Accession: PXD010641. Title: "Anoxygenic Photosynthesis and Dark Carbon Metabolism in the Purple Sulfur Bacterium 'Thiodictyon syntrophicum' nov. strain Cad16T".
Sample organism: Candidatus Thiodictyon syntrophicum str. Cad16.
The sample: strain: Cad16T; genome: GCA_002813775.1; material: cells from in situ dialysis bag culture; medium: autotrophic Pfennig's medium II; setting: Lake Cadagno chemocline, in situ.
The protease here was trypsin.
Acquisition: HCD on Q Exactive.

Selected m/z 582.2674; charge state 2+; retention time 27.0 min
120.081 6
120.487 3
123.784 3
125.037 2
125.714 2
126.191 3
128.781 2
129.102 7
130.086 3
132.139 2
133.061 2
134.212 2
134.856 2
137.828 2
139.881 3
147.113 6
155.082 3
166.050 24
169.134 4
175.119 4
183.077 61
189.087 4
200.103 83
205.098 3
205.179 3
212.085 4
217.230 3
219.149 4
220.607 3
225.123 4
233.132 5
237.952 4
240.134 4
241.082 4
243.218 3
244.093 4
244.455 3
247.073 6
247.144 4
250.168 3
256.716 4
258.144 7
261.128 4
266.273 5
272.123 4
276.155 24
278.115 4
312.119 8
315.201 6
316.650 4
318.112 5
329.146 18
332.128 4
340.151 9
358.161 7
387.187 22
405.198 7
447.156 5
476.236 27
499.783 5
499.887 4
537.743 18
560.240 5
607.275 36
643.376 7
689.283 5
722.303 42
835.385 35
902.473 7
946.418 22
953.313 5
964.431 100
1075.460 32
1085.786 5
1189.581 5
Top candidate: AQELDMAEEK
Estimated confidence: 99%
Not ruled out: nothing close
Mods: none | Monoisotopic mass: 1162.5176 Da | Backbone bonds with an ion: 8 of 9 | Protein match: Thioredoxin (THSYN_06650, A0A2K8U5I8) | Organism: Candidatus Thiodictyon
Labelled peaks: 129.102 y1-H2O, 130.086 y1-NH3, 147.113 y1, 183.077 b2-NH3, 200.103 b2, 247.073 int. DM, 258.144 y2-H2O, 276.155 y2, 312.119 b3-NH3, 318.112 int. DMA, 329.146 b3, 332.128 int. MAE, 340.151 int. ELD-H2O, 358.161 int. ELD, 387.187 y3-H2O, 405.198 y3, 447.156 int. DMAE, 476.236 y4, 537.743 y9-H2O^2+, 607.275 y5, 722.303 y6, 835.385 y7, 946.418 y8-H2O, 964.431 y8, 1075.460 y9-NH3